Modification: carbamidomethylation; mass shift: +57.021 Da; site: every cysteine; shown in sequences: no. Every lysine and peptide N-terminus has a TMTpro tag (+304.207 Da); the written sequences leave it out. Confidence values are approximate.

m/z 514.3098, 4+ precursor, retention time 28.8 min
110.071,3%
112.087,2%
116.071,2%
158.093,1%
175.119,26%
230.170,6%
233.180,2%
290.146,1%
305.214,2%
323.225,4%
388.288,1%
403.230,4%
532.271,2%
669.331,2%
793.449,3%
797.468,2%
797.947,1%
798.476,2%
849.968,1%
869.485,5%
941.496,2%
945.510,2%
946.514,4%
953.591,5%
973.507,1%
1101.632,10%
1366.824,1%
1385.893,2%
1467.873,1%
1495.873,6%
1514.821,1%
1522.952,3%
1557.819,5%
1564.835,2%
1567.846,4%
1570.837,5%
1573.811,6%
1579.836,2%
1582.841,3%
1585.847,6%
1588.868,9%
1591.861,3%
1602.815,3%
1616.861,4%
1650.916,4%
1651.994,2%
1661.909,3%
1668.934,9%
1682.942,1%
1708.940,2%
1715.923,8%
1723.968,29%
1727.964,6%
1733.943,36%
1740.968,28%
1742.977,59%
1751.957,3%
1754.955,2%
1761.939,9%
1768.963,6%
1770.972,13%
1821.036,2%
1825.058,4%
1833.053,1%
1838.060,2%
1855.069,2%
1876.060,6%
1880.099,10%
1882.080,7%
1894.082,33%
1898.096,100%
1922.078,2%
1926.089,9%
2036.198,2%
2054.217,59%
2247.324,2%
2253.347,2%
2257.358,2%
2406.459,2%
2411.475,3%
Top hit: TKDKHEIDR [90%]
Calculated monoisotopic mass: 2053.2102 Da
Annotated peaks: 175.119 -> y(1), 290.146 -> y(2), 403.230 -> y(3), 532.271 -> y(4), 669.331 -> y(5), 1101.632 -> y(6), 953.591 -> b(3), 1385.893 -> b(4), 1522.952 -> b(5), 1651.994 -> b(6), 1880.099 -> b(8), 158.093 -> y(1)-17, 2054.217 -> p, 110.071 -> imm(H), 112.087 -> imm(R-17), 305.214 -> whole tag

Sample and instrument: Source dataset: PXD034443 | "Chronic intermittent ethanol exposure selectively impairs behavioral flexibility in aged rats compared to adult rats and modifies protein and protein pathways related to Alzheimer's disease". The sample derives from Rattus norvegicus. Experimental condition: material: hippocampus; time: young adult (8 weeks old at start); tmt mix: ethanol gavage and water gavage rats; fraction: 8. For digestion, trypsin was used. Instrument of acquisition: Q Exactive HF.